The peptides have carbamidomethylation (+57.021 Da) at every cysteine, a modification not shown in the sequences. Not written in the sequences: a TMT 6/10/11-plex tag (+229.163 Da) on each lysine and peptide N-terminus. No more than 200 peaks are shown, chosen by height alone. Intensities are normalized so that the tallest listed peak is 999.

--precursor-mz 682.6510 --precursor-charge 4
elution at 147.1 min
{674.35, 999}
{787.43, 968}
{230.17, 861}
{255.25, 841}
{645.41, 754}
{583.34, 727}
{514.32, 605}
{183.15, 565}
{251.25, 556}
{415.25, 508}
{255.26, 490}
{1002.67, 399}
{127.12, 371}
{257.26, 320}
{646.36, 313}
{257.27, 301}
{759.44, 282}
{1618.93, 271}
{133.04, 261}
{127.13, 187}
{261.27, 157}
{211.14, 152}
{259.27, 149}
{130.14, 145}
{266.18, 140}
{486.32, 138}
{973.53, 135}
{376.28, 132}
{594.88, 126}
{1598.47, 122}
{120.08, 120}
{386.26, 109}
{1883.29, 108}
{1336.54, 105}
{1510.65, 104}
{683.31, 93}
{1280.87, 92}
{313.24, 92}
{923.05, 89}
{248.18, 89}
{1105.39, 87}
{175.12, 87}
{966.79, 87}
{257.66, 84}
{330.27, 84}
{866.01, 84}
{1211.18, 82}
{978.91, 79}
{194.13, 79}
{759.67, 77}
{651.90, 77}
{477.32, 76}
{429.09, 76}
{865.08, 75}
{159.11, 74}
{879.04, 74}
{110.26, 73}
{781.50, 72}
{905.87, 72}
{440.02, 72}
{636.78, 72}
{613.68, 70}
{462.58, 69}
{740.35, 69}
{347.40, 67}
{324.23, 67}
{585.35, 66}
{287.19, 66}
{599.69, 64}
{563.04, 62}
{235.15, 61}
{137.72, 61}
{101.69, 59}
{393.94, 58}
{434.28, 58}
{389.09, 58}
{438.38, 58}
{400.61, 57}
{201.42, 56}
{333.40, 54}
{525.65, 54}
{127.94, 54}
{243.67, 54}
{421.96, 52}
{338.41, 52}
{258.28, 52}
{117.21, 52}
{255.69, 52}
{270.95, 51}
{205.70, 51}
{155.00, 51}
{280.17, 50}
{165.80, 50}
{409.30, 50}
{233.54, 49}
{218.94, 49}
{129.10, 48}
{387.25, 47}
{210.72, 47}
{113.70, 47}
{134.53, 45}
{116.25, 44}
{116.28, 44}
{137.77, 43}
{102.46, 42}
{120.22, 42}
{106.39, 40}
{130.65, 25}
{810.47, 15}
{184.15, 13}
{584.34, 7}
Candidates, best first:
- GQVCLPIISVENWKPATK - 99%
Chemical formula: C116[13C]12H210N27[15N]3O32S
Share of listed intensity explained: 43%
Bond coverage: 12 of 17
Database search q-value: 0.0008
Source protein: E2 ubiquitin-conjugating enzyme (A0A3Q2D2I1)
Position in protein: 138-155
Organism: Cyprinodon variegatus
Order not fixed by the main ion series: P6-I7, I8-E11, P15-A16
Peak assignments: reporter ion = 127.12, reporter ion = 127.13, reporter ion = 130.14, C(cam) immonium = 133.04, tag ion = 230.17, b1 = 287.19, internal LPI = 324.23, y1 = 376.28, a2 = 387.25, b2 = 415.25, y2 = 477.32, a3 = 486.32, b3 = 514.32, y6++ = 594.88, y4 = 645.41, a4 = 646.36, y7++ = 651.90, b4 = 674.35, a5 = 759.44, b5 = 787.43, y11++ = 866.01, y5 = 1002.67

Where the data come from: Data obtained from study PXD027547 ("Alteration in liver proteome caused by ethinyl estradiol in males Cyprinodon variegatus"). The sample comes from Cyprinodon variegatus. The sample: run type: fraction series; material: liver; sex: male; TMT mix: 5 ethinyl estradiol 100 ng/L pools and 5 solvent control (DMSO) pools; time: 7 days exposure. Proteins were proteolysed with trypsin. The peptides were measured on LTQ Orbitrap Elite.